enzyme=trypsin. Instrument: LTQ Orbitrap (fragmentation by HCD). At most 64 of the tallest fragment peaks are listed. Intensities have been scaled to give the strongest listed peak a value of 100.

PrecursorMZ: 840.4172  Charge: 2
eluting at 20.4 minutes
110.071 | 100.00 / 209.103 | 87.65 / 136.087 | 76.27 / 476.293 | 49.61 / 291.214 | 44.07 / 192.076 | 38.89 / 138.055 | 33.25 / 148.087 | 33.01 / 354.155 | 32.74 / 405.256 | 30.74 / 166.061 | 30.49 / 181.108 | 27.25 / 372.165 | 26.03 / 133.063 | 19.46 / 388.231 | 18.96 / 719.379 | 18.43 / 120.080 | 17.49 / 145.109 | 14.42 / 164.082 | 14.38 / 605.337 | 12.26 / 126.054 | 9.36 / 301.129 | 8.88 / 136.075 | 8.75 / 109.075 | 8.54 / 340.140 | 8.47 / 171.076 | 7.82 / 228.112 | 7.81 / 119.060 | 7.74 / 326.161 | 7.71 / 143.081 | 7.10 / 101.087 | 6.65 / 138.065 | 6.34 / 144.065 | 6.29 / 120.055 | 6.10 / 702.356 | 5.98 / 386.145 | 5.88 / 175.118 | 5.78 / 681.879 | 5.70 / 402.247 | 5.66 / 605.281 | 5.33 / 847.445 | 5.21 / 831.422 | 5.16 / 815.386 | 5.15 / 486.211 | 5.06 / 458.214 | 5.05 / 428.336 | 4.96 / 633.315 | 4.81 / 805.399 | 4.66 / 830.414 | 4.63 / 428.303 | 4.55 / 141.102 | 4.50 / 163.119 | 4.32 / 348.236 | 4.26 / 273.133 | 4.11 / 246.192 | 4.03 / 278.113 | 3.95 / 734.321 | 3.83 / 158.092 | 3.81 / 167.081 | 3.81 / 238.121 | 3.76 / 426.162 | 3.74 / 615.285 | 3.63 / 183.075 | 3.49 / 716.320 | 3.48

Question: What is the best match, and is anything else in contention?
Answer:
#1 AHYGGFTVQNEANK(itraq4) (near certain, 99%)

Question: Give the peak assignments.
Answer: 110.071 [imm H] | 120.080 [imm F] | 136.075 [imm Y] | 145.109 [cleaved tag] | 181.108 [a2] | 209.103 [b2] | 273.133 [internal HY-CO] | 278.113 [internal YGG] | 291.214 [y1] | 301.129 [internal HY] | 354.155 [b3-H2O] | 372.165 [b3] | 388.231 [y2-NH3] | 405.256 [y2] | 458.214 [a5] | 476.293 [y3] | 486.211 [b5] | 605.337 [y4] | 702.356 [y5-NH3] | 719.379 [y5] | 734.321 [b7] | 815.386 [b8-H2O] | 830.414 [y6-NH3]

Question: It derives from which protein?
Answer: Fibrinogen beta chain (FGB, P02675), residues 354 to 367.

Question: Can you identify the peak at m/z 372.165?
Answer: The peak at m/z 372.165 is assigned to b3, which represents the first 3 residues (AHY), charge 1+.

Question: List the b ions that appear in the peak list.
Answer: b2, b3, b5 and b7.

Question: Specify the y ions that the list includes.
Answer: y1, y2, y3, y4 and y5.